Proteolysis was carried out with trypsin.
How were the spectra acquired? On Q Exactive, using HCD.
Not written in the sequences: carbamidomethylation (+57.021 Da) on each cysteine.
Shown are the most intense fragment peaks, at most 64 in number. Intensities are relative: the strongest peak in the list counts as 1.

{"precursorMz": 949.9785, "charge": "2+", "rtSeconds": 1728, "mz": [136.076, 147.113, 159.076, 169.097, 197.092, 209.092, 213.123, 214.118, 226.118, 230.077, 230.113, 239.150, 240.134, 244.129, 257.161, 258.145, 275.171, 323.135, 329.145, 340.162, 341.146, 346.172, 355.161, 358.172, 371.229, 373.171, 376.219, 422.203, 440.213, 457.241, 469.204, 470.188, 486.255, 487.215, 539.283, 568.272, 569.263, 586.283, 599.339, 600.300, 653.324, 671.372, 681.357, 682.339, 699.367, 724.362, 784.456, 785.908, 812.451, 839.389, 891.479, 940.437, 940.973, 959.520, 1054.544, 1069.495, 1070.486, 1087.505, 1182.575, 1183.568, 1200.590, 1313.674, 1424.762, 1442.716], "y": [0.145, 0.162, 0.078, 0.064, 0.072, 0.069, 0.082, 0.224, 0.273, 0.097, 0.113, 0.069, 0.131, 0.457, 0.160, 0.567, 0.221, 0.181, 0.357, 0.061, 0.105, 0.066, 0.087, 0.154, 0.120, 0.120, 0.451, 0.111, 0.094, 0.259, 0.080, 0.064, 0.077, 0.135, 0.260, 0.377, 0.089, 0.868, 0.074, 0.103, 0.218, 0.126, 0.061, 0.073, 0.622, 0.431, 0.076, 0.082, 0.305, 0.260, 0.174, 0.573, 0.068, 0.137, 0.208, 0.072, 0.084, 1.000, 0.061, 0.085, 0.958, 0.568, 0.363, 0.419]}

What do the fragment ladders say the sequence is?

The precursor ion at m/z 949.9785 carries charge 2+, so its neutral mass is 1897.942 Da.

y ladder (C-terminus first), start = water + proton (19.018):
y1 147.113: +128.095 = K
y2 275.171: +128.058 = Q
y3 376.219: +101.048 = T
y4 539.283: +163.064 = Y
y5 653.324: +114.041 = N
y6 724.362: +71.038 = A
y7 839.389: +115.027 = D
y8 940.437: +101.048 = T
y9 1087.505: +147.068 = F
y10 1200.590: +113.085 = L/I
y11 1313.674: +113.084 = L/I
y12 1442.716: +129.042 = E
From the final y ion to the whole peptide (MH+): 456.23 = a gap of unknown composition

Series: b; read from: N-terminus; start: a proton (1.007):
b2 214.118: +213.111 = tentatively G + R, or N + V, order unknown
b3 329.145: +115.027 = D
b4 457.241: +128.096 = K
b5 586.283: +129.042 = E
b6 699.367: +113.084 = L/I
b7 812.451: +113.084 = L/I
b8 959.520: +147.069 = F

Combined: <gap 213.111>DKELLFTDANYTQK. These steps give only the mass of each gap. L stands for leucine or isoleucine, which have the same mass.

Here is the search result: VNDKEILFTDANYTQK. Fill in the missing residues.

VN weighs 213.111, for the gap of 213.111.
Its calculated mass is 1897.942 Da, and the precursor gives 1897.942.

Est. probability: 0.99
Peak labels: 136.076 imm. Y, 147.113 y1, 197.092 b2-NH3, 214.118 b2, 230.077 int(ND), 230.113 int(TQ), 244.129 int(DK), 257.161 y2-H2O, 258.145 y2-NH3, 275.171 y2, 329.145 b3, 355.161 int(DKE-H2O), 358.172 int(NDK), 371.229 int(KEI), 373.171 int(DKE), 376.219 y3, 440.213 b4-NH3, 457.241 b4, 486.255 int(DKEI), 487.215 int(NDKE), 539.283 y4, 568.272 b5-H2O, 586.283 b5, 653.324 y5, 671.372 a6, 681.357 b6-H2O, 682.339 b6-NH3, 699.367 b6, 724.362 y6, 784.456 a7, 785.908 y13²⁺, 812.451 b7, 839.389 y7, 940.437 y8, 940.973 p-H2O²⁺, 959.520 b8, 1069.495 y9-H2O, 1070.486 y9-NH3, 1087.505 y9, 1182.575 y10-H2O, 1183.568 y10-NH3, 1200.590 y10, 1313.674 y11, 1442.716 y12